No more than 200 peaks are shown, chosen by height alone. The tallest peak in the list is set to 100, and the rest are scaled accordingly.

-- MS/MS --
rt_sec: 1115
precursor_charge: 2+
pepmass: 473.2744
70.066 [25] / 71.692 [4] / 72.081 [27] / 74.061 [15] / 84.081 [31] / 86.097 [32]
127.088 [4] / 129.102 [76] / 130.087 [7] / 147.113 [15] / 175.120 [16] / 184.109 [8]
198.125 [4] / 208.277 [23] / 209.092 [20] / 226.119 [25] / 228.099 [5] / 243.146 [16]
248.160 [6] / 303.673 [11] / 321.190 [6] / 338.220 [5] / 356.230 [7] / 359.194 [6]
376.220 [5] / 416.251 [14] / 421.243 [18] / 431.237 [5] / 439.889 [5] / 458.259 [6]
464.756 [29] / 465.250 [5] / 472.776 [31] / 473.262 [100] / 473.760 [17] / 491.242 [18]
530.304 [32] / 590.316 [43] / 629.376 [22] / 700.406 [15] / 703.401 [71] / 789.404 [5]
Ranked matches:
1. NKLVDQTK: secure
Modified residues: none
Monoisotopic mass: 944.5291 Da
Cleavages seen: 7 of 7
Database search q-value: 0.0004
Neutral mass: 944.534 Da
Residues whose order the peaks leave open: none
Assigned peaks: y1 (147.113) | y2 (248.160) | y3 (376.220) | y4 (491.242) | y5 (590.316) | y6 (703.401) | y7^2 (416.251) | b2 (243.146) | b3 (356.230) | y1-18 (129.102) | y1-17 (130.087) | y3-17 (359.194) | b2-17 (226.119) | b3-18 (338.220) | p-17^2 (464.756) | imm V (72.081) | imm T (74.061) | imm K-17 (84.081) | imm L/I (86.097)

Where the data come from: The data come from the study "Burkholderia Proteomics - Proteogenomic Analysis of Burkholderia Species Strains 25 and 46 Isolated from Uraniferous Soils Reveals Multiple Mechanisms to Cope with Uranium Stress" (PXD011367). Organism of origin: Burkholderia sp. H5.7(2011). Sample conditions: strain: SRS-46; genome: SAMN08567954; material: cells; treatment: uranyl nitrate; dose: 1000 µM uranium; time: 1 day; medium: 4 M medium with 0.04% yeast extract. enzyme=trypsin. The measurements were made on Q Exactive.